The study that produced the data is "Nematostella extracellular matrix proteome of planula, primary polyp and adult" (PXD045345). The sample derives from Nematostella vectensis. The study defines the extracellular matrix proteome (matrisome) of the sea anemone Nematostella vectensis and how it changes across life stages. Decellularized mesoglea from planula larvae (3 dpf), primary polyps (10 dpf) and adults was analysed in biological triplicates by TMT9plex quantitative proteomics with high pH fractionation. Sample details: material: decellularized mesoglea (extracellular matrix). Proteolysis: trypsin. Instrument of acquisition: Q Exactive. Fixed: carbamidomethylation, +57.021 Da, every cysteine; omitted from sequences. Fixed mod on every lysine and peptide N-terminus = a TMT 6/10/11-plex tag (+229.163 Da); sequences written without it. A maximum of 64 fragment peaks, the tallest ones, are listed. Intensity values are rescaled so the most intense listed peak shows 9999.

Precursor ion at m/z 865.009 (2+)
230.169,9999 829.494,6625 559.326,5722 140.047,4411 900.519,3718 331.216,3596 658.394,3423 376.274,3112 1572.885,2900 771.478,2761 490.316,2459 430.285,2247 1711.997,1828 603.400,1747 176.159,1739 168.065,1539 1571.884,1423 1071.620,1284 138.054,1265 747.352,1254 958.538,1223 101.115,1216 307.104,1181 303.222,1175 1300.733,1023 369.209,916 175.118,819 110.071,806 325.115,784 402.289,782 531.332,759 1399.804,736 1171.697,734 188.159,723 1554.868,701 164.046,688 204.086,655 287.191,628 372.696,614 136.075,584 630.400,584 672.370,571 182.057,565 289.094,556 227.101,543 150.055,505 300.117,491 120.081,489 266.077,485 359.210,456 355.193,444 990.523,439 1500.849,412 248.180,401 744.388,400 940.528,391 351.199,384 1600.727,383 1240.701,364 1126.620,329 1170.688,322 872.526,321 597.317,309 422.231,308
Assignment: TVEVLEPEINK
Estimated confidence: 99%
Mods: only the fixed ones | Chemical formula: C72[13C]8H135N15[15N]2O24 | Theoretical neutral mass: 1728.0075 Da | Explained intensity: 59% | Protein match: CYRIA/CYRIB Rac1 binding domain-containing protein (NEMVEDRAFT_v1g242616, A7S3J0) | Protein positions: 410-420 | Precursor neutral mass: 1728.003 Da | Stretches of unproven order: P7-E8
What each peak is: 227.101 internal-EP | 230.169 whole tag | 303.222 a1 | 331.216 b1 | 376.274 y1 | 402.289 a2 | 430.285 b2 | 490.316 y2 | 531.332 a3 | 559.326 b3 | 603.400 y3 | 630.400 a4 | 658.394 b4 | 771.478 b5 | 829.494 y5 | 872.526 a6 | 900.519 b6 | 940.528 y6-H2O | 958.538 y6 | 1071.620 y7 | 1126.620 b8 | 1170.688 y8